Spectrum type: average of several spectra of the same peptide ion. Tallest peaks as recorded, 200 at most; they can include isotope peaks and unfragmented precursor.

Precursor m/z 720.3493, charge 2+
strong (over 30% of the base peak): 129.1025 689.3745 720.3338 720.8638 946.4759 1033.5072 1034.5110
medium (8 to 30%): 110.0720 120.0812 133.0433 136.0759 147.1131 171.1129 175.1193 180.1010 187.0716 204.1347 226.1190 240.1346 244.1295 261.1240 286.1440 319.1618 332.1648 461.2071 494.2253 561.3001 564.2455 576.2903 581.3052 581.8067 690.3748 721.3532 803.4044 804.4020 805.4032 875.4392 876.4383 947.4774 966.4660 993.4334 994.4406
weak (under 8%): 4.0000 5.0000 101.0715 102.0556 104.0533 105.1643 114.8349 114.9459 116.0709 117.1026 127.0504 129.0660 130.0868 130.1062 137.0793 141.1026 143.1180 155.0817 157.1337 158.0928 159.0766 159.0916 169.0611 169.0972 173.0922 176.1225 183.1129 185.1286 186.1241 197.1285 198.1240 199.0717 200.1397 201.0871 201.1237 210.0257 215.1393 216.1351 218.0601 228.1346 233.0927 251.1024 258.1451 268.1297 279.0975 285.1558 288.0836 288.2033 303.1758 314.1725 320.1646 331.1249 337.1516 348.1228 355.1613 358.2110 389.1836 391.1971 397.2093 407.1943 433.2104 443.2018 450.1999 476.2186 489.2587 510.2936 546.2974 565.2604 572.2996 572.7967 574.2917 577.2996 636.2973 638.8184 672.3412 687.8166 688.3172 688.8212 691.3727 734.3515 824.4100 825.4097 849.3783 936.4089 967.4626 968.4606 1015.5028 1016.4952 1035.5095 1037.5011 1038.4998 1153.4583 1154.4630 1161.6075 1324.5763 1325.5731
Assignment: YDKSAADLSWQR [confident, 99%]
PTMs: none; Matched intensity: 39%; Cleavages seen: 11 of 11; Residues the ladder does not order: none
Identified fragments:
175.1193  y1
303.1758  y2
489.2587  y3
576.2903  y4
689.3745  y5
804.4020  y6
875.4392  y7
946.4759  y8
1033.5072  y9
1161.6075  y10
581.3052  y10^2
638.8184  y11^2
279.0975  b2
407.1943  b3
494.2253  b4
565.2604  b5
636.2973  b6
158.0928  y1-17
672.3412  y5-17
1015.5028  y9-18
572.2996  y10-18^2
572.7967  y10-17^2
389.1836  b3-18
251.1024  a2
358.2110  int. KSAA
101.0715  imm. Q
136.0759  imm. Y
159.0916  imm. W
137.0793  imm. Y+i
176.1225  y1+i
577.2996  y4+i
581.8067  y10^2+i
690.3748  y5+i
691.3727  y5+2i
805.4032  y6+i
876.4383  y7+i
947.4774  y8+i
1016.4952  y9-18+i
1034.5110  y9+i
1035.5095  y9+2i

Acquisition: The origin of the sample is Escherichia coli. Fragment ions were generated by HCD.